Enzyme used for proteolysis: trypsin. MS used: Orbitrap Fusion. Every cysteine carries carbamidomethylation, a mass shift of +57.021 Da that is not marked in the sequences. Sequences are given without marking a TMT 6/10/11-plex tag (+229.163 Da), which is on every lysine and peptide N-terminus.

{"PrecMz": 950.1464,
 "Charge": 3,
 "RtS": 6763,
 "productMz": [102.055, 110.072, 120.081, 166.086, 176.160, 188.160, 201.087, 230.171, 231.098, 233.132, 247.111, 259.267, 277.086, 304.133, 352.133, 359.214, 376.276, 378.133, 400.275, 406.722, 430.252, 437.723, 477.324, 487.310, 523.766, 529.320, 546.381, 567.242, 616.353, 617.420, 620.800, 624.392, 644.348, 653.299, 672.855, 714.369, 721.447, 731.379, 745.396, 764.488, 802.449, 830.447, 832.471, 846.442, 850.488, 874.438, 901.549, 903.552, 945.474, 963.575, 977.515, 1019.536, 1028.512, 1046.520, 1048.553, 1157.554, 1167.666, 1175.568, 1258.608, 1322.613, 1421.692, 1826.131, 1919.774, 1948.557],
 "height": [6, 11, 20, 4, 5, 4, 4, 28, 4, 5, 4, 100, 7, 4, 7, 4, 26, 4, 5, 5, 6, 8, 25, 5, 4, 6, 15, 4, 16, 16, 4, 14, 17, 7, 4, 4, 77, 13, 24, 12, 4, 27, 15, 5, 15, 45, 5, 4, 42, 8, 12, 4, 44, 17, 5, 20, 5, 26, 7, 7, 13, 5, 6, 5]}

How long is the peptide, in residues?
Length: 21 residues.

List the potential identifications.
GISEEEATEM(ox)IVM(ox)GFIEPFTK (90%)

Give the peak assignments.
y1 (376.276), y2 (477.324), y3 (624.392), y4 (721.447), y5 (850.488), y6 (963.575), y8 (1167.666), b2 (400.275), b3 (487.310), b4 (616.353), b5 (745.396), b6 (874.438), b7 (945.474), b8 (1046.520), b9 (1175.568), b10 (1322.613), b8-18 (1028.512), b9-18 (1157.554), b10-64 (1258.608), a6 (846.442), int. EA (201.087), int. TE (231.098), int. VM(ox) (247.111), int. EM(ox) (277.086), int. VM(ox)G (304.133), int. M(ox)GF (352.133), int. TEM(ox) (378.133), Imm-E (102.055), Imm-F (120.081), tag ion (230.171)